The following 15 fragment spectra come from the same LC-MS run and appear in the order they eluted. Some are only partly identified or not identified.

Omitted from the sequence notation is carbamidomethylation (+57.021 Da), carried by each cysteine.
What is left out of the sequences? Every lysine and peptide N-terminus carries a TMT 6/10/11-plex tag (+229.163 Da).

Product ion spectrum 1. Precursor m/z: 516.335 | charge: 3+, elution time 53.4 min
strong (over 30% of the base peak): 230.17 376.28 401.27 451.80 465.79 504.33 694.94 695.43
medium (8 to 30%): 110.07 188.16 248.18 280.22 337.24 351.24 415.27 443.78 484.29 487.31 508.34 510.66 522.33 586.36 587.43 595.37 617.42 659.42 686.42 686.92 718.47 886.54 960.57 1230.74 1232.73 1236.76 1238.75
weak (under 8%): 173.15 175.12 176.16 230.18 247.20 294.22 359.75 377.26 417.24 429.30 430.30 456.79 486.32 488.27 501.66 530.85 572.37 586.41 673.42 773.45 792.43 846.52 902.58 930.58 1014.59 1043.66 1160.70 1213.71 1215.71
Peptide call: KNQTLQK
How sure: firm, 99%
Order taken from the database: none
Annotated peaks: intact tag = 230.17, b1^2 = 294.22, b2^2 = 351.24, y1 = 376.28, b3^2 = 415.27, b4-H2O^2 = 456.79, b4^2 = 465.79, y2-H2O = 486.32, y2-NH3 = 487.31, y2 = 504.33, prec-NH3^3 = 510.66, b5^2 = 522.33, b6^2 = 586.36, b1 = 587.43, y3 = 617.42, y4 = 718.47, y5 = 846.52, a4 = 902.58, b4 = 930.58, y6 = 960.57, b5 = 1043.66

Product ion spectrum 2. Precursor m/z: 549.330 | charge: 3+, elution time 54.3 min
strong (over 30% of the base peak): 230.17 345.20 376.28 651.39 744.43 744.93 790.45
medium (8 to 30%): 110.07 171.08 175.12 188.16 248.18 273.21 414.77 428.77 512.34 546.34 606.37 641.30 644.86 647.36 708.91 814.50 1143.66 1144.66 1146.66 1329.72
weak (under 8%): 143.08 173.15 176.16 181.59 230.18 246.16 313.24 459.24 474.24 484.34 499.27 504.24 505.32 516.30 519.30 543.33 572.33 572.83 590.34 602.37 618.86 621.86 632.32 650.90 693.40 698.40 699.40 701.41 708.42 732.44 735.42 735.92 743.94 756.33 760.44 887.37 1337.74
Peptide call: DPGKPSTEK
How sure: firm, 99%
Source protein: Nipped-B protein (NIPBL, A0A0B8S043)
Residues: 767-775
Order taken from the database: P2-G3
Annotated peaks: intact tag = 230.17, b1 = 345.20, y1 = 376.28, b4^2 = 428.77, b3 = 499.27, y2 = 505.32, PGK internal = 512.34, prec-H2O^3 = 543.33, y3 = 606.37, y8^2 = 651.39, y4 = 693.40, y5 = 790.45

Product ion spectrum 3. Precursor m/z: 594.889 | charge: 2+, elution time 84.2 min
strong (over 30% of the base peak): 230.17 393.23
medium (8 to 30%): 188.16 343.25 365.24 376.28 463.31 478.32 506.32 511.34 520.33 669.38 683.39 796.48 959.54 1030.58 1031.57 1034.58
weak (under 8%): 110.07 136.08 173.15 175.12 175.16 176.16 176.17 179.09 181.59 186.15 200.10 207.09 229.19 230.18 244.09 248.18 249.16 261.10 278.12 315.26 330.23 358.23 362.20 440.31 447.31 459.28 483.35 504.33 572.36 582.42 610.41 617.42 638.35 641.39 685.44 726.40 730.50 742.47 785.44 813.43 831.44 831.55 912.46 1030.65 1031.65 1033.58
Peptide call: QTLLGAK
How sure: good, 90%
Source protein: Rho GTPase-activating protein 21 (ARHGAP21, A0A0B8RZR6)
Residues: 1077-1083
Order taken from the database: none
Annotated peaks: intact tag = 230.17, a1 = 330.23, b1 = 358.23, y1 = 376.28, y2 = 447.31, b2 = 459.28, y3 = 504.33, b3 = 572.36, y4 = 617.42, b4 = 685.44, y5 = 730.50, b5 = 742.47, b6-NH3 = 796.48, y6 = 831.55

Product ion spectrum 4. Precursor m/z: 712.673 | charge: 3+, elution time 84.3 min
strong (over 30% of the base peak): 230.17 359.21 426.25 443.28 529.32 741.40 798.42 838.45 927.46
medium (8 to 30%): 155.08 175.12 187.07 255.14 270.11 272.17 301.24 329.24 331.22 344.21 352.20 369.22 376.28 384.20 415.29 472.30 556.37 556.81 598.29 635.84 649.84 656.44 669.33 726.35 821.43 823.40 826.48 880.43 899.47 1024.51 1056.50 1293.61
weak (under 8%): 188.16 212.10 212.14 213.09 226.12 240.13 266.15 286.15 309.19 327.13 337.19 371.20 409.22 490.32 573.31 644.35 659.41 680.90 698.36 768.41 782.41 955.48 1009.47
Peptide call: ELGPDGEEAEGPGAGDGPPR
How sure: firm, 99%
Order taken from the database: P4-D5, G15-D16
Annotated peaks: GP internal = 155.08, y1 = 175.12, GE internal = 187.07, GPG internal = 212.10, PD internal = 213.09, PGA internal = 226.12, intact tag = 230.17, y2-NH3 = 255.14, GPD internal = 270.11, y2 = 272.17, GPDG internal = 327.13, a1 = 331.22, y3-NH3 = 352.20, b1 = 359.21, y3 = 369.22, y4-NH3 = 409.22, y4 = 426.25, b2 = 472.30, b3 = 529.32, y6 = 598.29, y7 = 669.33, y8 = 726.35, b5 = 741.40, b6 = 798.42, y9 = 823.40, y10 = 880.43, a7 = 899.47, b7 = 927.46, y11 = 1009.47, b8 = 1056.50
Probable co-eluting peptide: VNPFRPGDGEPPAAAGAQR, charge 3, m/z 712.71; its peaks: b2 = 443.28, y6 = 573.31, y7 = 644.35, y9 = 838.45, y11 = 1024.51, y14 = 1293.61

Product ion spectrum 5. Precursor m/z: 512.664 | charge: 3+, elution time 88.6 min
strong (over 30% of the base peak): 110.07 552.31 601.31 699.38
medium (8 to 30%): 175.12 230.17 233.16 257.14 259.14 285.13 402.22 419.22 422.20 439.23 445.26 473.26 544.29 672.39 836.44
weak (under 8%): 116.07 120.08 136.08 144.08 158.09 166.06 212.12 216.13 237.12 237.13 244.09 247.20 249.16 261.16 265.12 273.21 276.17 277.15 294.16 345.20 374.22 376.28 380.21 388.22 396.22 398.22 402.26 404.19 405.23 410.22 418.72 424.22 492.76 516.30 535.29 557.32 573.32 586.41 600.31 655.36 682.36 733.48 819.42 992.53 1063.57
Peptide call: KTDFPIK
How sure: good, 90%
Order taken from the database: K1-D3, P5-I6
Annotated peaks: immonium F = 120.08, intact tag = 230.17, y1 = 376.28, b3^2 = 402.26, y3 = 586.41, y4 = 733.48
Probable co-eluting peptide: DGAAGVHFIYTR, charge 3, m/z 512.61; its peaks: y1 = 175.12, y2 = 276.17, b2 = 402.22, y3 = 439.23, b3 = 473.26, b4 = 544.29, y4 = 552.31, b5 = 601.31, y5 = 699.38, y6 = 836.44, y8 = 992.53, y9 = 1063.57

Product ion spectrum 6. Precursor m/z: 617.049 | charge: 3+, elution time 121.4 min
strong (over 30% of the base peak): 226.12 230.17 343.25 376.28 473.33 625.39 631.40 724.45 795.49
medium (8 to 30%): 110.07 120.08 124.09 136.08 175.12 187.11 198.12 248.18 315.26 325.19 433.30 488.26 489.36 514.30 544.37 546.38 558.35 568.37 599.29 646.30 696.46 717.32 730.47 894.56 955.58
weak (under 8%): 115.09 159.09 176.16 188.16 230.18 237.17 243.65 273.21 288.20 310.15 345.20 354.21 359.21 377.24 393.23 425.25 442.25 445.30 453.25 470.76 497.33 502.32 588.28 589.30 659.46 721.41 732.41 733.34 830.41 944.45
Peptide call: LPGAGVAVPQVSAPK
How sure: firm, 99%
Order taken from the database: P2-G3, P9-Q10
Annotated peaks: VS internal = 187.11, PQ-CO internal = 198.12, PQ internal = 226.12, intact tag = 230.17, y2^2 = 237.17, a1 = 315.26, VPQ internal = 325.19, b1 = 343.25, y1 = 376.28, PGAGVA internal = 453.25, y2 = 473.33, b3 = 497.33, y3 = 544.37, b4 = 568.37, b5 = 625.39, y4 = 631.40, a6 = 696.46, b6 = 724.45, y5 = 730.47, b7 = 795.49, b8 = 894.56, y7 = 955.58

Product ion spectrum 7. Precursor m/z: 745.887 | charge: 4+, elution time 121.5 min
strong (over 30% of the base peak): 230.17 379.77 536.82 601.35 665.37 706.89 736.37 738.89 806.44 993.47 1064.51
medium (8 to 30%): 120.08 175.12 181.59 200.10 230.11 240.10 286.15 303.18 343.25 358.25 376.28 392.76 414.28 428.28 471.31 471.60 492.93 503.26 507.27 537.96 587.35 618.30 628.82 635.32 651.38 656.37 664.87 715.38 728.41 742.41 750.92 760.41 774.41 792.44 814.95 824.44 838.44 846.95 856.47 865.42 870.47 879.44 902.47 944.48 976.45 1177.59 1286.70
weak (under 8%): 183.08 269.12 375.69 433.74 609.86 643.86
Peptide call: LQEDKEQM[+15.9949]AQQLAQETQGFQR
How sure: firm, 99%
Order taken from the database: E3-D4, G18-F19
Annotated peaks: immonium F = 120.08, y1 = 175.12, AQ internal = 200.10, TQ internal = 230.11, intact tag = 230.17, y2-NH3 = 286.15, y2 = 303.18, b1 = 343.25, b2 = 471.31, y4 = 507.27, b5^2 = 536.82, b6^2 = 601.35, y5-NH3 = 618.30, y5 = 635.32, b7-H2O^2 = 656.37, b7^2 = 665.37, b4 = 715.38, y6 = 736.37, b8^2 = 738.89, b9^2 = 774.41, b10^2 = 838.44, y7 = 865.42, b11^2 = 902.47, y8-NH3 = 976.45, y8 = 993.47, y9 = 1064.51, y10 = 1177.59

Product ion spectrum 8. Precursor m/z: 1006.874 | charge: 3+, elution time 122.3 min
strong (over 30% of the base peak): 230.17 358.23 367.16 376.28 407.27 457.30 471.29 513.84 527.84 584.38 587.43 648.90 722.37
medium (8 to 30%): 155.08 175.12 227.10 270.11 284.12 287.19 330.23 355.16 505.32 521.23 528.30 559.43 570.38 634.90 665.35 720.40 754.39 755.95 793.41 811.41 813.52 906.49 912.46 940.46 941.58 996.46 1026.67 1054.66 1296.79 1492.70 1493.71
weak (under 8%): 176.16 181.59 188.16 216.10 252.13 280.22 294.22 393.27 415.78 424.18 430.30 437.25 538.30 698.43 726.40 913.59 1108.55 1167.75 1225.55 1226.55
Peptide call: KPEQLLEVDSQANSDLAGCEK
How sure: firm, 99%
Order taken from the database: P2-E3, S10-N13, S14-D15
Annotated peaks: SQ internal = 216.10, PE internal = 227.10, intact tag = 230.17, b1^2 = 294.22, PEQ internal = 355.16, y1 = 376.28, b3^2 = 407.27, b4^2 = 471.29, y2 = 505.32, b5^2 = 527.84, a1 = 559.43, b6^2 = 584.38, b1 = 587.43, b7^2 = 648.90, y3 = 665.35, b8^2 = 698.43, y4 = 722.37, b9^2 = 755.95, y5 = 793.41, b3 = 813.52, y6 = 906.49, a4 = 913.59, b4 = 941.58, a5 = 1026.67, b5 = 1054.66, y8 = 1108.55, b6 = 1167.75, b7 = 1296.79

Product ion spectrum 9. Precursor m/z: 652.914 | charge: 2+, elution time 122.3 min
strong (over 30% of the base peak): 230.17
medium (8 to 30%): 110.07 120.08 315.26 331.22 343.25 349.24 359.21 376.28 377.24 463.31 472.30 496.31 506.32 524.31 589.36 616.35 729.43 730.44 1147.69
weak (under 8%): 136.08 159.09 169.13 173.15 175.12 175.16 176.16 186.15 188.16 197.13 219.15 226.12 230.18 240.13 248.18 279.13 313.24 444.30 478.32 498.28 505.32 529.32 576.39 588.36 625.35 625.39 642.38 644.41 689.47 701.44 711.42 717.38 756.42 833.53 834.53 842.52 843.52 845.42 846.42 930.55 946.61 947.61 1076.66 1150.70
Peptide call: ELGSLLSK
How sure: firm, 99%
Order taken from the database: none
Annotated peaks: intact tag = 230.17, a1 = 331.22, b1 = 359.21, y1 = 376.28, a2 = 444.30, y2 = 463.31, b2 = 472.30, b3 = 529.32, y3 = 576.39, a4 = 588.36, b4 = 616.35, y4 = 689.47, a5 = 701.44, b5-H2O = 711.42, b5 = 729.43, y6 = 833.53, b6 = 842.52, y7 = 946.61

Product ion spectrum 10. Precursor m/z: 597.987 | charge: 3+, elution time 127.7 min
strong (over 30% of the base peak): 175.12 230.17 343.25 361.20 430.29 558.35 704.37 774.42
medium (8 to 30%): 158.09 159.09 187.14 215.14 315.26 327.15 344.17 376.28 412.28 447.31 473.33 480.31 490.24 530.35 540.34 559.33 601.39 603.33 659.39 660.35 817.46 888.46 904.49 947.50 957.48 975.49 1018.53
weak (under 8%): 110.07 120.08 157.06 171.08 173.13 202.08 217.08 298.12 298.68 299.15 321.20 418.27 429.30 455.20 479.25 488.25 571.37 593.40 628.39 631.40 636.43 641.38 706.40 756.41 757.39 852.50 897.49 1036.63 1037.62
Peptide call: ISQTDNSITLEWR
How sure: firm, 99%
Order taken from the database: none
Annotated peaks: y1-NH3 = 158.09, immonium W = 159.09, y1 = 175.12, IT-CO internal = 187.14, NS internal = 202.08, IT internal = 215.14, TD internal = 217.08, intact tag = 230.17, a1 = 315.26, b1 = 343.25, y2-NH3 = 344.17, y2 = 361.20, b2-H2O = 412.28, b2 = 430.29, y3 = 490.24, a3 = 530.35, b3-H2O = 540.34, b3 = 558.35, y4 = 603.33, a4 = 631.40, b4-H2O = 641.38, b4 = 659.39, y5 = 704.37, b5-H2O = 756.41, b5-NH3 = 757.39, b5 = 774.42, y6 = 817.46, b6 = 888.46, y7 = 904.49, a7 = 947.50, b7-H2O = 957.48, b7 = 975.49, y8 = 1018.53

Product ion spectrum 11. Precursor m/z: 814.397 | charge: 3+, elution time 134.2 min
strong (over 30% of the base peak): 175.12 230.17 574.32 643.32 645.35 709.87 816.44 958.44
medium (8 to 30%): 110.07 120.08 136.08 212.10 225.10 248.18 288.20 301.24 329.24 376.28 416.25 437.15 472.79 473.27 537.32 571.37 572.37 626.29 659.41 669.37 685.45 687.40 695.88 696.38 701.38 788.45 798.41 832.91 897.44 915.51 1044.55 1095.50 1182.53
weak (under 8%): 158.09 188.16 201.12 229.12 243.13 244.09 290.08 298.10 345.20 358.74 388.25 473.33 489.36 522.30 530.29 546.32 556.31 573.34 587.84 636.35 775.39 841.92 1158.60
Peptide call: WGTIEVENTSHCEFAYLR
How sure: firm, 99%
Order taken from the database: A15-Y16
Annotated peaks: immonium H = 110.07, immonium F = 120.08, immonium Y = 136.08, y1-NH3 = 158.09, y1 = 175.12, intact tag = 230.17, y2 = 288.20, a1 = 388.25, b1 = 416.25, CEF internal = 437.15, b2 = 473.27, y4 = 522.30, a3 = 546.32, b3-H2O = 556.31, b3 = 574.32, a4 = 659.41, y5 = 669.37, b4 = 687.40, a5 = 788.45, y6 = 798.41, b5 = 816.44, b6 = 915.51, y7 = 958.44, b7 = 1044.55, y8 = 1095.50, b8 = 1158.60, y9 = 1182.53

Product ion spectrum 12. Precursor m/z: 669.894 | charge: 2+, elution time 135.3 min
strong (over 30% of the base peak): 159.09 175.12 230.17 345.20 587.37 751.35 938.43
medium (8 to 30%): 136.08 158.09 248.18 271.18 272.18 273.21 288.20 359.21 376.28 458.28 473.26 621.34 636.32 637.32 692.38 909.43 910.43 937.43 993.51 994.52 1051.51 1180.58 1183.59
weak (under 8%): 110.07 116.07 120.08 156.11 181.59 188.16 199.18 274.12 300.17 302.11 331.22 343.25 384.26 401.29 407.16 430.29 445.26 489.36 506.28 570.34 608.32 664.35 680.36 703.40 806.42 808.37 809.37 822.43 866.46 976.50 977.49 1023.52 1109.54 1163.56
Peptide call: EFASWLK
How sure: good, 90%
Source protein: Urea transporter 1 (SLC14A1, A0A4X1UV92)
Residues: 95-101
Order taken from the database: A3-S4
Annotated peaks: immonium F = 120.08, immonium W = 159.09, intact tag = 230.17, a1 = 331.22, b1 = 359.21, y1 = 376.28, y2 = 489.36, b2 = 506.28, b4 = 664.35
Probable co-eluting peptide: DQYDWLLR, charge 2, m/z 669.36; its peaks: y1 = 175.12, y2 = 288.20, y3 = 401.29, b2 = 473.26, y4 = 587.37, b3 = 636.32, b4 = 751.35, b5 = 937.43, y7 = 993.51

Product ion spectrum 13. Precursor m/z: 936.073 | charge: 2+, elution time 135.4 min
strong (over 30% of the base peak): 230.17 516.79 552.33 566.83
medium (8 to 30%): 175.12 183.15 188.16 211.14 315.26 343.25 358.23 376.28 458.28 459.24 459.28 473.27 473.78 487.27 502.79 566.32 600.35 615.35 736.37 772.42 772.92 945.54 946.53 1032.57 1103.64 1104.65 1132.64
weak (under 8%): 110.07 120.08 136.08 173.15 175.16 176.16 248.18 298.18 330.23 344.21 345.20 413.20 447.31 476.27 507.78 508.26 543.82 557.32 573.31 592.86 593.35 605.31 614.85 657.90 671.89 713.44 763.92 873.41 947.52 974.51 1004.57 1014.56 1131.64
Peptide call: QELLAKVEEVVR
How sure: tentative, 50%
Could also be: QELITQQIQALK - speculative, 15%
More than one peptide fits the precursor and some of the fragments.
Annotated peaks (first sequence): y1 = 175.12, intact tag = 230.17, a1 = 330.23, b1 = 358.23, a2 = 459.28, b2 = 487.27, b3 = 600.35, b4 = 713.44

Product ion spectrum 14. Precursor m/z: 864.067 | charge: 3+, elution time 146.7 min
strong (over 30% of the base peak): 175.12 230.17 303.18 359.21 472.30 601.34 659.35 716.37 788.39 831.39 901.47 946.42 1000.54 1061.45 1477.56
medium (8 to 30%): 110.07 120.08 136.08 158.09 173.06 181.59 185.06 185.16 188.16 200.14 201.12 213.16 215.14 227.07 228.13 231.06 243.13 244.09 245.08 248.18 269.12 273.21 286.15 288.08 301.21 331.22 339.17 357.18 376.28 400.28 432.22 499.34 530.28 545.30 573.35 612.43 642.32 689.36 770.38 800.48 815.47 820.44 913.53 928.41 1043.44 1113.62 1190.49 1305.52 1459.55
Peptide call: ELEDDDDEDGDIVLENLEQR
How sure: firm, 99%
Order taken from the database: G10-D11
Annotated peaks: y1-NH3 = 158.09, DG internal = 173.06, y1 = 175.12, IV-CO internal = 185.16, NL-CO internal = 200.14, IV internal = 213.16, LE-CO internal = 215.14, ED-H2O internal = 227.07, NL internal = 228.13, intact tag = 230.17, DD internal = 231.06, LE internal = 243.13, EN internal = 244.09, ED internal = 245.08, y2-NH3 = 286.15, DGD internal = 288.08, y2 = 303.18, a1 = 331.22, LEN-H2O internal = 339.17, LEN internal = 357.18, b1 = 359.21, y3 = 432.22, b2 = 472.30, y4 = 545.30, a3 = 573.35, b3 = 601.34, y5-NH3 = 642.32, y5 = 659.35, b4 = 716.37, y6-H2O = 770.38, y6 = 788.39, b5 = 831.39, y7 = 901.47, b6-H2O = 928.41, b6 = 946.42, y8 = 1000.54, b7-H2O = 1043.44, b7 = 1061.45, y9 = 1113.62, b8 = 1190.49, b9 = 1305.52, b11-H2O = 1459.55, b11 = 1477.56

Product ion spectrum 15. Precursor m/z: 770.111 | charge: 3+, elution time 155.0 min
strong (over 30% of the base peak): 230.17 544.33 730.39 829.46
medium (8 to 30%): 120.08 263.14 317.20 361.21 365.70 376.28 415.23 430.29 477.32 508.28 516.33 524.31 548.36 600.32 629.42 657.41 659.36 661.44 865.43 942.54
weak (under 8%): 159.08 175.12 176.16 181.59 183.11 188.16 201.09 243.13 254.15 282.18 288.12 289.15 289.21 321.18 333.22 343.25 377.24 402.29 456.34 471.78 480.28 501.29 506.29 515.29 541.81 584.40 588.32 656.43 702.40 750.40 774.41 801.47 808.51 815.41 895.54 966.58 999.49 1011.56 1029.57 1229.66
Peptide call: DGVSAAVISAELASFLATK
How sure: firm, 99%
Order taken from the database: D1-V3, A10-E11
Annotated peaks: immonium F = 120.08, intact tag = 230.17, SAE internal = 288.12, a1 = 317.20, y1 = 376.28, y2 = 477.32, b3 = 501.29, y3 = 548.36, b4 = 588.32, b5 = 659.36, y4 = 661.44, a6 = 702.40, b6 = 730.39, a7 = 801.47, y5 = 808.51, b7 = 829.46, y6 = 895.54, b8 = 942.54, y7 = 966.58, b9-H2O = 1011.56, b9 = 1029.57, b11 = 1229.66

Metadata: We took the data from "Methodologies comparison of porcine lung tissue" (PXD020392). Derived from Sus scrofa domesticus. Recorded for this sample: material: lung tissue; tmt mix: control and hydrogen sulfide inhalation lung samples; fraction: fraction 4. Cleavage enzyme: trypsin. Note that the data were acquired on Orbitrap Fusion Lumos with HCD fragmentation.